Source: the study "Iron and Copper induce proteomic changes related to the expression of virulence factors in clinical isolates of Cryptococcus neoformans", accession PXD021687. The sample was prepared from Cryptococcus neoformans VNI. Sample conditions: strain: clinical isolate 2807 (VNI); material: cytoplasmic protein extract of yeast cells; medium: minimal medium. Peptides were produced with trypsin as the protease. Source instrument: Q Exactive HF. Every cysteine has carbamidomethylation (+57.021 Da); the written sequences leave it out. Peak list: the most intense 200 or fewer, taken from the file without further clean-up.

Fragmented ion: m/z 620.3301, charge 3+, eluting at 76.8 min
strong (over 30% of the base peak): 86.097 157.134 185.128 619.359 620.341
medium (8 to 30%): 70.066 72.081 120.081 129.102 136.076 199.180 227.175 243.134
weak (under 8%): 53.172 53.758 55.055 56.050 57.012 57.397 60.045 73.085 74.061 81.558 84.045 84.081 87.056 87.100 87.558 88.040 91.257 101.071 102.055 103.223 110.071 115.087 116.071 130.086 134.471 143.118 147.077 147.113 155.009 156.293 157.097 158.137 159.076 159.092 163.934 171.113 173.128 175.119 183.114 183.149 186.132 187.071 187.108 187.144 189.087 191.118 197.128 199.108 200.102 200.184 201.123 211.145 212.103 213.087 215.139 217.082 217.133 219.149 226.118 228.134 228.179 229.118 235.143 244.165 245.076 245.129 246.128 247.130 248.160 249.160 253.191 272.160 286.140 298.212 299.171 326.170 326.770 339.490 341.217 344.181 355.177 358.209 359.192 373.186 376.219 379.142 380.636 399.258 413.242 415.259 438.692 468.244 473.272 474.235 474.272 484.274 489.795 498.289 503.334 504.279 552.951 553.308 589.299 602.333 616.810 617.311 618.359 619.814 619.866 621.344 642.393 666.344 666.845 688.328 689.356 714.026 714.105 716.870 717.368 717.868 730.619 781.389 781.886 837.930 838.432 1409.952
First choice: ALLETVGVEAEEDRLSK 99%
Monoisotopic mass: 1857.9684 Da
Cleavages seen: 8 of 16
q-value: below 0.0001
Protein: Large subunit acidic ribosomal protein P2 (CNAG_05762, J9VNN9)
Neutral mass: 1857.968 Da
Residues the ladder does not order: A1-L2, G7-E12, R14-S16
Fragment assignments:
- 147.113: y1
- 74.061: y1 2+
- 503.334: y4
- 618.359: y5
- 616.810: y11 2+
- 666.344: y12 2+
- 716.870: y13 2+
- 781.389: y14 2+
- 837.930: y15 2+
- 185.128: b2
- 298.212: b3
- 129.102: y1-H2O
- 130.086: y1-NH3
- 157.134: a2
- 157.097: VG internal
- 173.128: TV-CO internal
- 183.114: TV-H2O internal
- 199.180: LL-CO internal
- 201.123: TV internal
- 215.139: LE-CO internal
- 217.082: ED-CO internal
- 227.175: LL internal
- 229.118: VE internal
- 243.134: LE internal
- 245.076: ED internal
- 286.140: GVE internal
- 326.170: LET-H2O internal
- 344.181: LET internal
- 60.045: imm S
- 72.081: imm V
- 84.045: imm E-H2O
- 84.081: imm K-NH3
- 86.097: imm L/I
- 88.040: imm D
- 102.055: imm E
- 73.085: imm V M+1
- 87.100: imm L/I M+1
- 158.137: a2 M+1
- 186.132: b2 M+1
- 200.184: LL-CO internal M+1
- 228.179: LL internal M+1
- 617.311: y11 2+ M+1
- 666.845: y12 2+ M+1
- 717.368: y13 2+ M+1
- 717.868: y13 2+ M+2
- 781.886: y14 2+ M+1
- 838.432: y15 2+ M+1